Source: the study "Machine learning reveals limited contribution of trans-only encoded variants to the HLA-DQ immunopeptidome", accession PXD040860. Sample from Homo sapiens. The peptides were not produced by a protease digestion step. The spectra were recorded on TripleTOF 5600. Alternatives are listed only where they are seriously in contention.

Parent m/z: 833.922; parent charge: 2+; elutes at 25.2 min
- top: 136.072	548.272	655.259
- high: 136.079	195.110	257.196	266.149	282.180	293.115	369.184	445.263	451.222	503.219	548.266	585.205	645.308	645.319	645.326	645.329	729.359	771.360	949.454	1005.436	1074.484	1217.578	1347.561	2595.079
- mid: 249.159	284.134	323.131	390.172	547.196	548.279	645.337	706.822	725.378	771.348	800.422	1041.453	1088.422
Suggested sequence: YEVINQFQPPPAYT - 0.90
PTMs: none
Chemical formula: C79H111N17O23
Intensity explained: 26%
Cleavages seen: 4 of 13
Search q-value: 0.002
Neutral mass: 1665.829 Da
Marked peaks: y4 = 451.222, y5 = 548.272, y6 = 645.326, b2 = 293.115, b6-H2O = 729.359, b8-NH3 = 1005.436, a1 = 136.079, internal PPA = 266.149, internal NQF = 390.172